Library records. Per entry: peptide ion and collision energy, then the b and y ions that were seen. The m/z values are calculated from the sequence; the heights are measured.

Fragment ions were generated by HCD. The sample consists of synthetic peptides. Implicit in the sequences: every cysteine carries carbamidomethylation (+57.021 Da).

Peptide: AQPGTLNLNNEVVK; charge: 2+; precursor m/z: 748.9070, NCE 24
	{147.113, 1%} [y(1)]
	{200.103, 12%} [b(2)]
	{246.181, 1%} [y(2)]
	{649.359, 100%} [y(12) 2+]
	{702.378, 2%} [y(6)]
	{929.505, 2%} [y(8)]
	{1042.589, 1%} [y(9)]
	{1297.711, 11%} [y(12)]

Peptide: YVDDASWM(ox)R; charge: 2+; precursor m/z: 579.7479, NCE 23
	{175.119, 3%} [y(1)]
	{263.139, 32%} [b(2)]
	{322.154, 2%} [y(2)]
	{378.166, 6%} [b(3)]
	{493.193, 4%} [b(4)]
	{498.216, 2%} [y(8) 2+]
	{508.234, 5%} [y(3)]
	{564.230, 5%} [b(5)]
	{595.266, 14%} [y(4)]
	{651.262, 2%} [b(6)]
	{666.303, 9%} [y(5)]
	{781.330, 11%} [y(6)]
	{896.357, 100%} [y(7)]
	{995.425, 7%} [y(8)]

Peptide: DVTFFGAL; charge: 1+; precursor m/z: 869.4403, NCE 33
	{132.102, 7%} [y(1)]
	{203.139, 22%} [y(2)]
	{215.103, 44%} [b(2)]
	{260.160, 10%} [y(3)]
	{316.150, 100%} [b(3)]
	{407.229, 27%} [y(4)]
	{463.219, 24%} [b(4)]
	{554.297, 5%} [y(5)]
	{610.287, 7%} [b(5)]
	{667.309, 7%} [b(6)]
	{738.346, 5%} [b(7)]